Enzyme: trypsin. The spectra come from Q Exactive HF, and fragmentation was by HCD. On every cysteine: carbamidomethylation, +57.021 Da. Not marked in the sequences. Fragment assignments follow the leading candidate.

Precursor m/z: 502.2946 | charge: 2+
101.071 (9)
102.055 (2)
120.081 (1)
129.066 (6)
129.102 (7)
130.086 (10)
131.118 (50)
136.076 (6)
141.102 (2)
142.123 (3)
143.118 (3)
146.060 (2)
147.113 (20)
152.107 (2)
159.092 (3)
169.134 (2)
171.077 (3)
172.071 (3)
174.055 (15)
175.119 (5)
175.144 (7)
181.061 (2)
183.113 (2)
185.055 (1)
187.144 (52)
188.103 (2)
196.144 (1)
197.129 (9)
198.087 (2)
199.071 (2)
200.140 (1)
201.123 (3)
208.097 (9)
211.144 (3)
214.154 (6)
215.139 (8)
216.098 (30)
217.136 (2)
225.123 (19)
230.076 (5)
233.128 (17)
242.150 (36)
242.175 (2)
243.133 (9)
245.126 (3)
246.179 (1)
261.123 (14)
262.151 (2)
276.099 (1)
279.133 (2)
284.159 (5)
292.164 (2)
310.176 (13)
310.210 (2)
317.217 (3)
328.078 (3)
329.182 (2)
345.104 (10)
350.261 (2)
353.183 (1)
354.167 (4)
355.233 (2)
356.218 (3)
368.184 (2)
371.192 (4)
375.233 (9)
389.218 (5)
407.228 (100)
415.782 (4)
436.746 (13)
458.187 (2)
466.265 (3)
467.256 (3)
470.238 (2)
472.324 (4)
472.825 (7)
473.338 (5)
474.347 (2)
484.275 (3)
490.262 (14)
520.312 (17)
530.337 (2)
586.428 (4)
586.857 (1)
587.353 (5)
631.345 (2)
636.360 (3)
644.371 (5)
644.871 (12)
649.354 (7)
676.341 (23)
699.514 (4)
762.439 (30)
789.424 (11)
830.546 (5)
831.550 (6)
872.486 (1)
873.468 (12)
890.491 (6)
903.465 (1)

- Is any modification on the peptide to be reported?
  Nope.

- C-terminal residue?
  The residue is lysine (K).

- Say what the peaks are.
  407.228: y3, 242.150: b2, 762.439: y6, 147.113: y1, 225.123: b2-NH3, 520.312: y4, 436.746: y7-H2O^2+, 310.176: y2, 873.468: y7-NH3, 130.086: y1-NH3, 101.071: Q immonium, 129.102: y1-H2O, 649.354: y5, 214.154: a2, 136.076: Y immonium, 890.491: y7, 389.218: y3-H2O, 371.192: int QLE, 466.265: b4-H2O, 484.275: b4, 356.218: int LEI, 102.055: E immonium, 631.345: y5-H2O, 292.164: y2-H2O, 355.233: b3, 872.486: y7-H2O, 353.183: int QLE-H2O

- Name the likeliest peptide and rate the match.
  - LQLEIPYK 0.99

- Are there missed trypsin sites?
  No.

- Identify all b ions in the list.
  b2, b3 and b4.

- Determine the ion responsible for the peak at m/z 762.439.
  For m/z 762.439, the assignment is y6: the last 6 residues (LEIPYK), charge 1+.

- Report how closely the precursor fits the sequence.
  Using the theoretical m/z of 502.2948, one obtains an error of -0.3 ppm.